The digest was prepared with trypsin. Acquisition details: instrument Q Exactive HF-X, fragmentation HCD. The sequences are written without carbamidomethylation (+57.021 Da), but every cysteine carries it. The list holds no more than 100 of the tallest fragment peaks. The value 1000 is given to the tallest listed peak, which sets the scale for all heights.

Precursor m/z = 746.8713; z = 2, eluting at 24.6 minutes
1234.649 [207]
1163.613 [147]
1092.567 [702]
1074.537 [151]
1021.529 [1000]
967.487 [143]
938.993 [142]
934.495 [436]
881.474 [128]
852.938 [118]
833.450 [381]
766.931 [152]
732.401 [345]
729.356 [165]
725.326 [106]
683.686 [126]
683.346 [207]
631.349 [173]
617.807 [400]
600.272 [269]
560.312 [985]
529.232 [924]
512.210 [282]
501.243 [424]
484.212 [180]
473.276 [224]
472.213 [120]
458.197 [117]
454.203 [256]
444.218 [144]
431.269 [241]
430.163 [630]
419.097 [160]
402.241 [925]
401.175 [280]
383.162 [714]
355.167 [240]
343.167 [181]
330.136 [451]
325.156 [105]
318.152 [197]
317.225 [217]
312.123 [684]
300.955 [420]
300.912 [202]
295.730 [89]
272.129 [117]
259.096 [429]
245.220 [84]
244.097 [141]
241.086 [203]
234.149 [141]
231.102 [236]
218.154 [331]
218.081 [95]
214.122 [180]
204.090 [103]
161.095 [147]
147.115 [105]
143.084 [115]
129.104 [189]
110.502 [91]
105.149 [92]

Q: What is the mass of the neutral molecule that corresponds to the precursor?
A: (m/z − 1.00728) × 2 = 1491.728 Da.

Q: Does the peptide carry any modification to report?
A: No, none to report.

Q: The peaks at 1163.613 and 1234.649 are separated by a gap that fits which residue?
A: Between the peaks lies a gap of 71.036, matching alanine (A), for which the residue mass is 71.037.

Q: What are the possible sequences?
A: EEAAASTTTASAPASK
Probability correct: 99%

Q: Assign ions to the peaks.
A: y1-H2O (129.104), int. AA (143.084), y1 (147.115), int. AAA (214.122), a2 (231.102), y2 (234.149), b2-H2O (241.086), b2 (259.096), int. EAA (272.129), b3-H2O (312.123), b3 (330.136), int. EAAA (343.167), b4-H2O (383.162), b4 (401.175), y4 (402.241), a5 (444.218), b5-H2O (454.203), b5 (472.213), y5 (473.276), y6 (560.312), y7 (631.349), y8 (732.401), y9 (833.450), y10 (934.495), y11 (1021.529), y12 (1092.567), y13 (1163.613), y14 (1234.649)

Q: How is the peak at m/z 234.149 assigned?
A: The signal at m/z 234.149 is annotated y2: the last 2 residues (SK), charge 1+.